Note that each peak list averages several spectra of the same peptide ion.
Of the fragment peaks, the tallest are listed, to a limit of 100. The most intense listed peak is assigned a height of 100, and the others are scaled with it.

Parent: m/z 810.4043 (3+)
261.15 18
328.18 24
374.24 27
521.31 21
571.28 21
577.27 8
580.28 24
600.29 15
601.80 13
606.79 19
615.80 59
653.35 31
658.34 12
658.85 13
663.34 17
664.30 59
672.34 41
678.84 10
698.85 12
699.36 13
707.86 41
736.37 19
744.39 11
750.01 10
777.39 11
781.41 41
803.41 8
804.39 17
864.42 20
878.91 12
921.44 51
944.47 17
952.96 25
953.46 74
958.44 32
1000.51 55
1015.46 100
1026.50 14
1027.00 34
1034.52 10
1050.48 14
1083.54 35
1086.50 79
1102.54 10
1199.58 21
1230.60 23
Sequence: N[Deamidated]GKPAAIQYGTGAIAGFFSEDSVK
P(correct): 0.90
Modified residues: deamidation on N1; Chemical formula: C109H165N27O36; Theoretical neutral mass: 2428.1911 Da; Intensity explained: 58%
Fragment annotation: b12-H2O++ 571.28; y5 577.27; b12++ 580.28; y11++ 600.29; b13-H2O++ 606.79; b13++ 615.80; b7 653.35; b14-H2O++ 663.34; y6 664.30; b14++ 672.34; b15-H2O++ 698.85; b15-H2O++ iso1 699.36; b15++ 707.86; b16++ 736.37; b8 781.41; precursor-H2O+++ 804.39; b9 944.47; y8 958.44; y9 1015.46; y10 1086.50; b11 1102.54; y11 1199.58; b13 1230.60

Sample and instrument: Organism: Zea mays. Fragmentation = CID.